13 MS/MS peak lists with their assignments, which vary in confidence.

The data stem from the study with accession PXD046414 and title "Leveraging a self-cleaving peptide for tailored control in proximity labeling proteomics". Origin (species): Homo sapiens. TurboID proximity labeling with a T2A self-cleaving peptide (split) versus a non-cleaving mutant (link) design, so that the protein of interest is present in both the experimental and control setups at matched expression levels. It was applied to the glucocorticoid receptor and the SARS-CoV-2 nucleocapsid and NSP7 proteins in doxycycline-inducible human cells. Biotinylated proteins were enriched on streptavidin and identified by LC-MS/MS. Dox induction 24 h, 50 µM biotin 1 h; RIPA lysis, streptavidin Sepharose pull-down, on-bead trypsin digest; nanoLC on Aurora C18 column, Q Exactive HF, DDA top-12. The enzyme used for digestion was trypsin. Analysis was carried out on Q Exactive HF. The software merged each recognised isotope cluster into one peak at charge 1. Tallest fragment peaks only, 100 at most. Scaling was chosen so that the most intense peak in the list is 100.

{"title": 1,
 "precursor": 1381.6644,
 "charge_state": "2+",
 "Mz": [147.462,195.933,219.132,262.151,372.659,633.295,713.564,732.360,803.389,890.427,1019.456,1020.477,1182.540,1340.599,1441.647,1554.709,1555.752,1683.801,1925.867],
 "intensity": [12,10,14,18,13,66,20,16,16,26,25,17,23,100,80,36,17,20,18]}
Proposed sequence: no confident match

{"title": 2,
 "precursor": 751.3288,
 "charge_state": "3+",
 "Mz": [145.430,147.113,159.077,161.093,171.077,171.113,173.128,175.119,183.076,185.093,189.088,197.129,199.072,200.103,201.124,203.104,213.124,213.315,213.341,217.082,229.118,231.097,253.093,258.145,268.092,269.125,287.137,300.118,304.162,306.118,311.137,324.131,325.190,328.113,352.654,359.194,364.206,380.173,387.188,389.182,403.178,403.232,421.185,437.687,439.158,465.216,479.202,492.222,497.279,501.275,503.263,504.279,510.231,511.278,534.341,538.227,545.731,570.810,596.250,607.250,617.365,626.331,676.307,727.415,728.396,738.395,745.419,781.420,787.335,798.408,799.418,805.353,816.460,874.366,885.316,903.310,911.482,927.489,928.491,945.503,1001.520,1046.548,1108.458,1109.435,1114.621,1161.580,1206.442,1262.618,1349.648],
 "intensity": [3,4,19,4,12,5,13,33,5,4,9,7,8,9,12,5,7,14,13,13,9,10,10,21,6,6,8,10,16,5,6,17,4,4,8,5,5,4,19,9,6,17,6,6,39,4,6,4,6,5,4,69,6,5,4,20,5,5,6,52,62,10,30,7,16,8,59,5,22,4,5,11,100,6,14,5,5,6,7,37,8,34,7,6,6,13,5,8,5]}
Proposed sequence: unknown

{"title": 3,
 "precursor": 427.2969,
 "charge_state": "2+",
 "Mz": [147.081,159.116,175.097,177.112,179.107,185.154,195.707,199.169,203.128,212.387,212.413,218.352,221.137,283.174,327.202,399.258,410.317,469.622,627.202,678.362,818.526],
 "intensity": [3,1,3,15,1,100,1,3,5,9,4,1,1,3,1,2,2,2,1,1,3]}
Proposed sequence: no reliable match

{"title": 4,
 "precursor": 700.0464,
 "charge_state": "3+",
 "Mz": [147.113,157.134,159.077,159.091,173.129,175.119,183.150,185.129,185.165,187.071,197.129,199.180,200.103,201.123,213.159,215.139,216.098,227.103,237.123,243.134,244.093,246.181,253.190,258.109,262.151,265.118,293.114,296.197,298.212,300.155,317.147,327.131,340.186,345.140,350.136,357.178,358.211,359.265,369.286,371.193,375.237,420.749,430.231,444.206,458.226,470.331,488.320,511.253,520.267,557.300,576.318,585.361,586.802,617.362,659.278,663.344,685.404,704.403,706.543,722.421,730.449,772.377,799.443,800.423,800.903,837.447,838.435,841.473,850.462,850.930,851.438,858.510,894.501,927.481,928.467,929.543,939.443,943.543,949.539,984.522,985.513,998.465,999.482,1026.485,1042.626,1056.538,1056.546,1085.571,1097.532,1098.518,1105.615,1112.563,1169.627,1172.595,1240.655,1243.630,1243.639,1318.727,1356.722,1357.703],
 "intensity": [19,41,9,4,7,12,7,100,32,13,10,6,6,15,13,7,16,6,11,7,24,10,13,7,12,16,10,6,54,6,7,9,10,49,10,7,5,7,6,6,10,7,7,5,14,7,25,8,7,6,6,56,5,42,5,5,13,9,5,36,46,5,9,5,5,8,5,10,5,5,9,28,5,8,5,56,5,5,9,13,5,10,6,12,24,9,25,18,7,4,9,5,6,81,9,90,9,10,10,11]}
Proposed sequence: unknown

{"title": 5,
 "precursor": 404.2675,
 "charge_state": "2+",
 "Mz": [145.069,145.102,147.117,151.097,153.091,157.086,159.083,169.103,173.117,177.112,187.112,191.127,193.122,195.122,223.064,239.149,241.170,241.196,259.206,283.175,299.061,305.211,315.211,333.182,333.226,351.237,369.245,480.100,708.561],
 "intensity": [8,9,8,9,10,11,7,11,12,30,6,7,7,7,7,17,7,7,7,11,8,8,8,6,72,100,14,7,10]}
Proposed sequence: no reliable match

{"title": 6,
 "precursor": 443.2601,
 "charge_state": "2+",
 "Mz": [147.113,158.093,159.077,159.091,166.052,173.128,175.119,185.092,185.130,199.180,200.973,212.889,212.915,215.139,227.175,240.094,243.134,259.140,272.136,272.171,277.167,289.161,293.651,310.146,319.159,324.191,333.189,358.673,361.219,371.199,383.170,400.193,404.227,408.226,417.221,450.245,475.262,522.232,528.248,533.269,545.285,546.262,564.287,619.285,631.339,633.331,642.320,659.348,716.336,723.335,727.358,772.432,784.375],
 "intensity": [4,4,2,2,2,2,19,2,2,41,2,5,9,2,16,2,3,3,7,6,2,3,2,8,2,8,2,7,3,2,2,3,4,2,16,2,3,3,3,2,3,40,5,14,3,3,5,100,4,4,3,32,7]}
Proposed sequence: ILIEQNR (98%)
From protein: Procollagen-lysine,2-oxoglutarate 5-dioxygenase 2 (PLOD2, O00469)
Ions assigned: 659.348 = y5+, 199.180 = a2+, 546.262 = y4+, 772.432 = y6+, 175.119 = y1+, 227.175 = b2+, 417.221 = y3+, 272.136 = y2-NH3+, 642.320 = y5-NH3+, 158.093 = y1-NH3+, 289.161 = y2+, 243.134 = int. IE, 528.248 = y4-H2O+, 400.193 = y3-NH3+, 215.139 = int. IE-CO

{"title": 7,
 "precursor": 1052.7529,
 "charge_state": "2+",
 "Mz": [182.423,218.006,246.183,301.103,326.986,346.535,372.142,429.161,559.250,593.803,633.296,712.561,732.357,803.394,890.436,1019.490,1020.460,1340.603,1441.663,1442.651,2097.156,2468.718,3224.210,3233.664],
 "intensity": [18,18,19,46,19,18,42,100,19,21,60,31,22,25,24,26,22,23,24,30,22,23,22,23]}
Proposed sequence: not identified

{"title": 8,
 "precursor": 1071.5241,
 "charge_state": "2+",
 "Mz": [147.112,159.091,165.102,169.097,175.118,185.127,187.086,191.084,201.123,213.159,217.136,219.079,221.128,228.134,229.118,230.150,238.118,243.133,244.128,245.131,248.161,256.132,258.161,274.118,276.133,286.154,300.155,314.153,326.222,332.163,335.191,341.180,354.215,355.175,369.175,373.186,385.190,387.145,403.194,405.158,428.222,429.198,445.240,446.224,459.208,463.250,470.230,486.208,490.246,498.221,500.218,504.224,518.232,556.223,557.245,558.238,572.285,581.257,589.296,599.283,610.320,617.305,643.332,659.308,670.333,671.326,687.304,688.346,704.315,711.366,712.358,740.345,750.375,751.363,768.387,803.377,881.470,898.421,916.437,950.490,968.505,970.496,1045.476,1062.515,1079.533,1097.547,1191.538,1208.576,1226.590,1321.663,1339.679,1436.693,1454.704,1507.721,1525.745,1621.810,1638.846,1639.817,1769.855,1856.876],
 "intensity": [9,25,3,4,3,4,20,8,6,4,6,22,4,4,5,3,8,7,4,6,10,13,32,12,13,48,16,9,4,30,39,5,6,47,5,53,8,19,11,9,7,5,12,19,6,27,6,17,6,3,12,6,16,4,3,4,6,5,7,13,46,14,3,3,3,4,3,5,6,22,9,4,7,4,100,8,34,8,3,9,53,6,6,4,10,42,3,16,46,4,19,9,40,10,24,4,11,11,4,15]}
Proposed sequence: VWSMLADLEESLGTFQSTK (99%)
From protein: Pre-mRNA-splicing factor SYF1 (XAB2, Q9HCS7)
Ions assigned: 768.387 = y7+, 373.186 = b3+, 968.505 = y9+, 286.154 = b2+, 355.175 = b3-H2O+, 1226.590 = y11+, 610.320 = y5+, 1097.547 = y10+, 1454.704 = y13+, 335.191 = y3+, 881.470 = y8+, 258.161 = a2+, 332.163 = int. SML, 463.250 = y4+, 159.091 = imm(W), 1525.745 = y14+, 219.079 = int. SM, 711.366 = y6+, 387.145 = int. WSM-H2O, 1339.679 = y12+, 446.224 = y4-NH3+, 486.208 = b4-H2O+, 300.155 = int. LAD, 1208.576 = y11-H2O+, 1856.876 = y17+, 617.305 = b5+, 276.133 = int. FQ, 274.118 = int. WS, 445.240 = y4-H2O+, 1638.846 = y15+, 1507.721 = y14-H2O+, 1079.533 = y10-H2O+, 248.161 = y2+, 405.158 = int. WSM, 147.112 = y1+, 1436.693 = y13-H2O+, 950.490 = y9-H2O+, 314.153 = int. SML-H2O, 803.377 = b7+, 191.084 = int. SM-CO, 243.133 = int. LE, 750.375 = y7-H2O+, 245.131 = int. ML, 504.224 = b4+, 459.208 = int. LEES, 217.136 = int. ML-CO, 201.123 = int. SL, 429.198 = int. ADLE, 229.118 = int. DL, 688.346 = b6+, 751.363 = y7-NH3+, 1769.855 = y16+, 1621.810 = y15-NH3+, 185.127 = int. LA, 1321.663 = y12-H2O+, 1062.515 = prec-H2O++, 230.150 = y2-H2O+, 670.333 = y12++

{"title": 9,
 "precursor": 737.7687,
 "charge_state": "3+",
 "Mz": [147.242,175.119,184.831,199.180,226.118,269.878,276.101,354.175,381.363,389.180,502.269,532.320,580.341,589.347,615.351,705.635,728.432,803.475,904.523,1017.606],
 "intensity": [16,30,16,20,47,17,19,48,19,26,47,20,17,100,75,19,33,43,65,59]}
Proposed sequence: LIM(+15.99)QLIPQQLLTTLGPLFR (99%)
Ions assigned: 589.347 = y5+, 615.351 = b5+, 904.523 = y8+, 1017.606 = y9+, 354.175 = int. PQQ, 502.269 = b4+, 226.118 = int. PQ, 803.475 = y7+, 728.432 = b6+, 175.119 = y1+, 532.320 = y4+, 199.180 = a2+, 276.101 = int. M(+15.99)Q, 580.341 = int. PQQLL

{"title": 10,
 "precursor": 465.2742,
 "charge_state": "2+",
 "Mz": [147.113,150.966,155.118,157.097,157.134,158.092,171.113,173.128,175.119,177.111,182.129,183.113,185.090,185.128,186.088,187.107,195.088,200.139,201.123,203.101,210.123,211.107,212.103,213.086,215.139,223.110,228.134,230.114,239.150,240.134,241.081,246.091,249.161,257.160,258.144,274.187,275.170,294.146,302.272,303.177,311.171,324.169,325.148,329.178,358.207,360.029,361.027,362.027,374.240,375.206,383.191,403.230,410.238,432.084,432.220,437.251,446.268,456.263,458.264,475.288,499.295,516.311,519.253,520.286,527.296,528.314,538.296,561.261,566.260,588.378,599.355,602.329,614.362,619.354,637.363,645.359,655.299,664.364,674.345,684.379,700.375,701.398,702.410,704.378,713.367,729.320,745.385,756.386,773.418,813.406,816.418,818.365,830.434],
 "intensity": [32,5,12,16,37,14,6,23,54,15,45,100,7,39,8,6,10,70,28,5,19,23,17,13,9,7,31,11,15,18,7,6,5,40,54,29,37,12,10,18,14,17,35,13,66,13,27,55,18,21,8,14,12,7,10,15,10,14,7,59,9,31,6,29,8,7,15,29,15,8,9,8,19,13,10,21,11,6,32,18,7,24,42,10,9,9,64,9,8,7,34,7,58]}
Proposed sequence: QVNITVQK (95%)
From protein: Very-long-chain (3R)-3-hydroxyacyl-CoA dehydratase 3 (HACD3, Q9P035)
Ions assigned: 200.139 = a2+, 475.288 = y4+, 258.144 = y2-NH3+, 702.410 = y6+, 257.160 = y2-H2O+, 275.170 = y2+, 325.148 = b3-NH3+, 147.113 = y1+, 228.134 = b2+, 211.107 = b2-NH3+, 210.123 = b2-H2O+, 374.240 = y3+, 324.169 = b3-H2O+, 538.296 = b5-H2O+, 437.251 = b4-H2O+, 456.263 = prec-H2O++, 637.363 = b6-H2O+, 588.378 = y5+, 458.264 = y4-NH3+

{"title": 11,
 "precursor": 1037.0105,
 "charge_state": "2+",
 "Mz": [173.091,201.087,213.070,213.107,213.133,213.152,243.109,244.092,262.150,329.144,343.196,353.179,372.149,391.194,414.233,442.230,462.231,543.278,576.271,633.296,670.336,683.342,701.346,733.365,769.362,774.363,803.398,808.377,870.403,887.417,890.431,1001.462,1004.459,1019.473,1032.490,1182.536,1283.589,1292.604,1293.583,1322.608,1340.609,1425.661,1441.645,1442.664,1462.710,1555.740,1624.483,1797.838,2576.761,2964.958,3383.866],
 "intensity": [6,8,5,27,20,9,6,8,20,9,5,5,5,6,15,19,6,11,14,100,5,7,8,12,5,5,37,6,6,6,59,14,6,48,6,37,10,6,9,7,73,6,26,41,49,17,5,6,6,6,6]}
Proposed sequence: no confident match

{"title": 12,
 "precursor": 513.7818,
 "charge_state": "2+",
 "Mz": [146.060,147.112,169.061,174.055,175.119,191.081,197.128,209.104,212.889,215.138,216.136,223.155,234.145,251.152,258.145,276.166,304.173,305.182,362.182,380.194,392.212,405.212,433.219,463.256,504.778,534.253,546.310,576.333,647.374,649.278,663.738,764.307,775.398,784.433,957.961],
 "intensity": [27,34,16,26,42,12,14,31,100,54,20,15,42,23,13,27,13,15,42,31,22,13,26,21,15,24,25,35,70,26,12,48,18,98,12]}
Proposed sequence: unknown

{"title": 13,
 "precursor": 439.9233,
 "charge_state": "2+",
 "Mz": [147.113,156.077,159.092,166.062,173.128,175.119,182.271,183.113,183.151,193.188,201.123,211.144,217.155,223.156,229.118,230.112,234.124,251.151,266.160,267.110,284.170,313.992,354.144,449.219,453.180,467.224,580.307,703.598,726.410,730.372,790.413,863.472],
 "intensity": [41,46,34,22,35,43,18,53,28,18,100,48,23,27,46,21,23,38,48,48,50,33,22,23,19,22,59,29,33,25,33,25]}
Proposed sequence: unknown